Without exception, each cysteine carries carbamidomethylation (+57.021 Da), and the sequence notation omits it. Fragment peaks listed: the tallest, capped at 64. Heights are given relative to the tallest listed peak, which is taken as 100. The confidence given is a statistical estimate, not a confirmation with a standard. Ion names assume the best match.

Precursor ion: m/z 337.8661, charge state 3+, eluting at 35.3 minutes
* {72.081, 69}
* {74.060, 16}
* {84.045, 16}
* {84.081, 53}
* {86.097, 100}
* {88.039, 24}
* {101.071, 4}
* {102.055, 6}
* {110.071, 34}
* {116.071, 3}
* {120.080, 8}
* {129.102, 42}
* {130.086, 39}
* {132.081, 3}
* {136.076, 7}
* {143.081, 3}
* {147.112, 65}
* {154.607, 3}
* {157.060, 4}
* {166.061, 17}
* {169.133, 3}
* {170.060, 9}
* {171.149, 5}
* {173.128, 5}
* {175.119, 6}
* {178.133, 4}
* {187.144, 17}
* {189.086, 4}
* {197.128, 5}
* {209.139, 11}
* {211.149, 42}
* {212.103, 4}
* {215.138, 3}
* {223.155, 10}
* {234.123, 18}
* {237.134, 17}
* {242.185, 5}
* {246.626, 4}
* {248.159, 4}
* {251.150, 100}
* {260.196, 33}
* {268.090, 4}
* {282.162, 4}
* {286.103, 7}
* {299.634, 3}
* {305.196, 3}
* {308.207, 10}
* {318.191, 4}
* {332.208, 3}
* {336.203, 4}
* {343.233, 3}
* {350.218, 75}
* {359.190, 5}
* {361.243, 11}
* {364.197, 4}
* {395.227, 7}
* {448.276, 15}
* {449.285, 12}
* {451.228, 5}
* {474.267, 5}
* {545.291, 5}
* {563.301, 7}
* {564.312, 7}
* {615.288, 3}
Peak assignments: 147.11 y(1), 74.06 y(1) 2+, 260.20 y(2), 361.24 y(3), 448.28 y(4), 563.30 y(5), 251.15 b(2), 350.22 b(3), 449.29 b(4), 564.31 b(5), 129.10 y(1)-H2O, 130.09 y(1)-NH3, 242.19 y(2)-H2O, 343.23 y(3)-H2O, 545.29 y(5)-H2O, 332.21 b(3)-H2O, 223.16 a(2), 187.14 int(TI-CO), 189.09 int(ST), 197.13 int(TI-H2O), 209.14 int(HV-CO), 215.14 int(TI), 237.13 int(HV), 336.20 int(HVV), 451.23 int(HVVD), 72.08 imm V, 84.08 imm K-NH3, 86.10 imm L/I, 88.04 imm D, 110.07 imm H
Suggested sequence: LHVVDSTIK (firm, 99%)
PTMs: none; Calculated mass: 1010.5760 Da; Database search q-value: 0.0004; Protein: TBCB (MEDL_68727, A0A8S3VQ39); Protein positions: 86-94; Organism: Mytilus edulis; Measured neutral mass: 1010.576 Da

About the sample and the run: Species of origin: Mytilus edulis. Conditions of this sample: material: digestive gland mitochondria; extract: phosphoprotein enrichment; treatment: hypoxia-reoxygenation (10 min anoxia, 15 min reoxygenation). The digestion used trypsin. Instrument of acquisition: Q Exactive.